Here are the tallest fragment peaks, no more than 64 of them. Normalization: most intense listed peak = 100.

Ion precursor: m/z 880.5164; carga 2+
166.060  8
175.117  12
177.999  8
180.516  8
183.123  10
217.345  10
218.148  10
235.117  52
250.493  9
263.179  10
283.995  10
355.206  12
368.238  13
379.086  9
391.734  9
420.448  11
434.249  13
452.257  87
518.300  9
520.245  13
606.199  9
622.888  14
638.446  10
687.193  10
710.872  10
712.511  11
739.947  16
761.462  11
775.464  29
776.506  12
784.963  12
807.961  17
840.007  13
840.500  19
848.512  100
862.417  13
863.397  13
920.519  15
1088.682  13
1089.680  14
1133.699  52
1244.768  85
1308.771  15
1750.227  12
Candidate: [Delta:H(2)C(2)]-RGM[Oxidation]VIIKPGSVKPHAK
Posterior probability: 0.30
Alternatives: something else (0.70)
Identified fragments:
166.060  8 = unassigned
175.117  12 = unassigned
177.999  8 = unassigned
180.516  8 = unassigned
183.123  10 = b1
217.345  10 = unassigned
218.148  10 = y2
235.117  52 = unassigned
250.493  9 = unassigned
263.179  10 = unassigned
283.995  10 = unassigned
355.206  12 = y3
368.238  13 = unassigned
379.086  9 = unassigned
391.734  9 = unassigned
420.448  11 = unassigned
434.249  13 = y4-H2O
452.257  87 = y4
518.300  9 = unassigned
520.245  13 = unassigned
606.199  9 = unassigned
622.888  14 = unassigned
638.446  10 = unassigned
687.193  10 = unassigned
710.872  10 = unassigned
712.511  11 = unassigned
739.947  16 = unassigned
761.462  11 = unassigned
775.464  29 = unassigned
776.506  12 = b7-CH4SO
784.963  12 = unassigned
807.961  17 = unassigned
840.007  13 = unassigned
840.500  19 = b7
848.512  100 = precursor-CH4SO++
862.417  13 = unassigned
863.397  13 = unassigned
920.519  15 = y9
1088.682  13 = unassigned
1089.680  14 = unassigned
1133.699  52 = unassigned
1244.768  85 = b12-CH4SO
1308.771  15 = b12
1750.227  12 = unassigned

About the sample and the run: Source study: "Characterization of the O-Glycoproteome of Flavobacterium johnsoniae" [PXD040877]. Organism(s): Flavobacterium johnsoniae UW101. Recorded for this sample: strain: UW101; material: soluble fraction; extract: SDS-PAGE gel bands, trypsin digest. Digestion: trypsin. Instrument of acquisition: Orbitrap Fusion Lumos.